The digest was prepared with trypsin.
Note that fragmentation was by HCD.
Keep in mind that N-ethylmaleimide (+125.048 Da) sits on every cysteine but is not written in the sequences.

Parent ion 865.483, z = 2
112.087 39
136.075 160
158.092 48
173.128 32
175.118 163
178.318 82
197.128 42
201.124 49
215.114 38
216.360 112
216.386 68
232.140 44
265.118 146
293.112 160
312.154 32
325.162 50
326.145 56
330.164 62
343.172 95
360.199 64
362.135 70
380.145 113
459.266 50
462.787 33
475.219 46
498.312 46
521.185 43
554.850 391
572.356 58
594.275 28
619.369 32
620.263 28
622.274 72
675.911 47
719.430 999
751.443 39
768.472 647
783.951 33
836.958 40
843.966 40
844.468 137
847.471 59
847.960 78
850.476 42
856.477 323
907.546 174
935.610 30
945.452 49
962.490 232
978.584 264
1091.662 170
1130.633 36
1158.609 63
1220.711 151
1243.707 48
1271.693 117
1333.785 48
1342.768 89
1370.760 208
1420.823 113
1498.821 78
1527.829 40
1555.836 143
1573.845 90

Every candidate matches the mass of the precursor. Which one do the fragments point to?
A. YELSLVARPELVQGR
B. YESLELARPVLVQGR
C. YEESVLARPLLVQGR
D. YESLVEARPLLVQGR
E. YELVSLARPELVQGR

The answer is B. b and y ions matched to peaks: 14 for A, 22 for B, 13 for C, 16 for D and 13 for E.

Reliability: firm
Annotated peaks:
719.430,y13^2
768.472,y7
554.850,y10^2
856.477,precursor-18^2
978.584,y9-17
962.490,b8
1370.760,b12
907.546,y8-17
1091.662,y10-17
175.118,y1
293.112,b2
136.075,imm Y
1220.711,y11-17
265.118,a2
1555.836,b14
1271.693,b11
380.145,b3
1420.823,y13-17
343.172,y3-17
1342.768,a12
1498.821,b13
622.274,b5
362.135,b3-18
360.199,y3
1158.609,b10
330.164,int. ESL
572.356,y5
459.266,y4
201.124,int. SL
1243.707,a11
158.092,y1-17
1333.785,y12-17
675.911,y12^2
498.312,y9^2
475.219,b4-18
232.140,y2
197.128,int. PV
112.087,imm R-17
751.443,y7-17
215.114,y2-17
462.787,y8^2
783.951,y14^2
173.128,int. SL-28
619.369,y11^2
312.154,int. ESL-18
594.275,a5